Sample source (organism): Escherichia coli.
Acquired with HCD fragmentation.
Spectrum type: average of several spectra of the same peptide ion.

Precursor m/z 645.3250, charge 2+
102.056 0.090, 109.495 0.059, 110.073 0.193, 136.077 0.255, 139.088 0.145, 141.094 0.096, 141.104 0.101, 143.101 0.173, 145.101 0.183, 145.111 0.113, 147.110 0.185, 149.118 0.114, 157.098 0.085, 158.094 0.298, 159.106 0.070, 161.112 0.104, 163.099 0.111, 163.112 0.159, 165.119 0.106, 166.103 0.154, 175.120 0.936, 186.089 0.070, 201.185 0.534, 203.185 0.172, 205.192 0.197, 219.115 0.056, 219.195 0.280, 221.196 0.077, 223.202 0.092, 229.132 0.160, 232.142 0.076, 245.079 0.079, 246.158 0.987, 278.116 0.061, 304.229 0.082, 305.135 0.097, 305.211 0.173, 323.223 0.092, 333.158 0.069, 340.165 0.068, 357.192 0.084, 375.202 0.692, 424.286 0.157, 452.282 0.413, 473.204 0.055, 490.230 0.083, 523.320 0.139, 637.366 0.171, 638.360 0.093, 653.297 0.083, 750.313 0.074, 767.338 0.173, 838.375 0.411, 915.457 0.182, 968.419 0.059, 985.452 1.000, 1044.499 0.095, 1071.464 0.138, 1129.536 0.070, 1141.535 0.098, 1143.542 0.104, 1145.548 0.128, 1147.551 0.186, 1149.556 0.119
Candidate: [iTRAQ8plex]-FANYDEAR
ID confidence: very strong
Explained intensity: 50%; Bond coverage: 7 of 7
Labelled peaks:
102.056 0.090 [imm E], 109.495 0.059 [unknown], 110.073 0.193 [unknown], 136.077 0.255 [imm Y], 139.088 0.145 [unknown], 141.094 0.096 [unknown], 141.104 0.101 [unknown], 143.101 0.173 [unknown], 145.101 0.183 [unknown], 145.111 0.113 [unknown], 147.110 0.185 [unknown], 149.118 0.114 [unknown], 157.098 0.085 [unknown], 158.094 0.298 [y_1-NH3], 159.106 0.070 [unknown], 161.112 0.104 [unknown], 163.099 0.111 [unknown], 163.112 0.159 [unknown], 165.119 0.106 [unknown], 166.103 0.154 [unknown], 175.120 0.936 [y_1], 186.089 0.070 [internal AN], 201.185 0.534 [unknown], 203.185 0.172 [unknown], 205.192 0.197 [unknown], 219.115 0.056 [unknown], 219.195 0.280 [unknown], 221.196 0.077 [unknown], 223.202 0.092 [unknown], 229.132 0.160 [y_2-NH3], 232.142 0.076 [unknown], 245.079 0.079 [internal DE], 246.158 0.987 [y_2], 278.116 0.061 [internal NY], 304.229 0.082 [unknown], 305.135 0.097 [unknown], 305.211 0.173 [cleaved tag], 323.223 0.092 [unknown], 333.158 0.069 [unknown], 340.165 0.068 [unknown], 357.192 0.084 [y_3-H2O], 375.202 0.692 [y_3], 424.286 0.157 [a_1], 452.282 0.413 [b_1], 473.204 0.055 [y_4-NH3], 490.230 0.083 [y_4], 523.320 0.139 [b_2], 637.366 0.171 [b_3], 638.360 0.093 [b_3 13C], 653.297 0.083 [y_5], 750.313 0.074 [y_6-NH3], 767.338 0.173 [y_6], 838.375 0.411 [y_7], 915.457 0.182 [b_5], 968.419 0.059 [unknown], 985.452 1.000 [unknown], 1044.499 0.095 [b_6], 1071.464 0.138 [unknown], 1129.536 0.070 [unknown], 1141.535 0.098 [unknown], 1143.542 0.104 [unknown], 1145.548 0.128 [unknown], 1147.551 0.186 [unknown], 1149.556 0.119 [unknown]